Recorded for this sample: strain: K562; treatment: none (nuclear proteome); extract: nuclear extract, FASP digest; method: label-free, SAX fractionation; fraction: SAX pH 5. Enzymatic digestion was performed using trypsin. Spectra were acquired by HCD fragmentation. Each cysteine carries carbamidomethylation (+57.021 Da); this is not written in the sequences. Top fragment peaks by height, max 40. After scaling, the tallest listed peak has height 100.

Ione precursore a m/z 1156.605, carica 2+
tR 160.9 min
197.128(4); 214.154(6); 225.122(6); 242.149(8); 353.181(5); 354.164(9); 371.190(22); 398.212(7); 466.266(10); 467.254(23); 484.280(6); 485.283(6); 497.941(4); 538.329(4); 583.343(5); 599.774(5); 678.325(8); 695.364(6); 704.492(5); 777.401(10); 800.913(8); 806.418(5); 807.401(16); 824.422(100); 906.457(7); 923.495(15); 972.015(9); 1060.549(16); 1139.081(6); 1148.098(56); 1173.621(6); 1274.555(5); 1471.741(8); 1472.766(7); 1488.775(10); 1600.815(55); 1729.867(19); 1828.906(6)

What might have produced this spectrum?
QLELVEPSGWIHVPLTDNHK
Estimated confidence: confident

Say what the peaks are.
398.212 is y3, 824.422 is y7, 923.495 is y8, 1060.549 is y9, 1173.621 is y10, 1600.815 is y14, 800.913 is y14++, 1729.867 is y15, 1828.906 is y16, 242.149 is b2, 371.190 is b3, 484.280 is b4, 583.343 is b5, 695.364 is b12++, 1488.775 is b13, 806.418 is y7-H2O, 807.401 is y7-NH3, 906.457 is y8-NH3, 225.122 is b2-NH3, 353.181 is b3-H2O, 354.164 is b3-NH3, 466.266 is b4-H2O, 467.254 is b4-NH3, 1471.741 is b13-NH3, 214.154 is a2, 1148.098 is prec-NH3++, 197.128 is int. VP

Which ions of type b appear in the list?
b2, b3, b4, b5, b12 and b13.

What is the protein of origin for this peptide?
Anaphase-promoting complex subunit 10 (ANAPC10, Q9UM13), residues 110 to 129.